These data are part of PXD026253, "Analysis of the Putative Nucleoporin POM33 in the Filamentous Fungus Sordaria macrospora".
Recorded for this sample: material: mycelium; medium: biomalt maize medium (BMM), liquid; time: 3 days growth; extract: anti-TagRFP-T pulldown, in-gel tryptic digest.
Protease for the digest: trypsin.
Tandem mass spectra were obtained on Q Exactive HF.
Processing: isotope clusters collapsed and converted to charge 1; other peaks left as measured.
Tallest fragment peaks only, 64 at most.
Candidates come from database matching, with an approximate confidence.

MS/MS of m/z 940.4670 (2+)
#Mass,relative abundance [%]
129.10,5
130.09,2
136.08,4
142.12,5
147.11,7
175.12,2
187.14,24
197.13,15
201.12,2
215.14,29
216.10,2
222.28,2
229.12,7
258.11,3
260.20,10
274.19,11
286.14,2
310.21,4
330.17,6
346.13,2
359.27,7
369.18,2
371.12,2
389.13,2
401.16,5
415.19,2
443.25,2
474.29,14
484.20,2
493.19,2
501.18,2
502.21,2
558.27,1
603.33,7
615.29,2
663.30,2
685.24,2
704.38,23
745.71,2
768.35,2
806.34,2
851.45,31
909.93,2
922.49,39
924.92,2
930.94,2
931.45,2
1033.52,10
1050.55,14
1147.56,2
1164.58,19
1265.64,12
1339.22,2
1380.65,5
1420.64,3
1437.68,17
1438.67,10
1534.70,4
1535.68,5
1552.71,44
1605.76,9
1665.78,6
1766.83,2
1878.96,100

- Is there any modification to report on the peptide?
  Modifications to report: none.

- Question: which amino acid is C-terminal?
  That is lysine (K).

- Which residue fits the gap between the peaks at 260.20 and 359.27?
  A gap of 99.07 fits valine (V), residue mass 99.07.

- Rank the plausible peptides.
  ITIDGDTNQAFTEDVLK
Confidence: 99%
Runners-up: none found

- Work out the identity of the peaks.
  {"1552.71": "y14", "922.49": "y8", "851.45": "y7", "215.14": "b2", "187.14": "a2", "704.38": "y6", "1164.58": "y10", "1437.68": "y13", "197.13": "b2-H2O", "1050.55": "y9", "474.29": "y4", "1265.64": "y11", "260.20": "y2", "1033.52": "y9-NH3", "147.11": "y1", "229.12": "int ID", "603.33": "y5", "359.27": "y3", "330.17": "int TID", "1665.78": "y15", "129.10": "y1-H2O", "1380.65": "y12", "401.16": "int IDGD", "1535.68": "y14-NH3", "310.21": "b3-H2O", "1534.70": "y14-H2O", "1420.64": "y13-NH3", "389.13": "int DGDT", "443.25": "b4", "130.09": "y1-NH3", "286.14": "int IDG", "346.13": "int TED", "615.29": "b6", "1766.83": "y16", "216.10": "int TN", "493.19": "int FTED", "1147.56": "y10-NH3", "931.45": "parent-H2O²⁺", "201.12": "int ID-CO", "768.35": "y14-NH3²⁺", "415.19": "int TNQA"}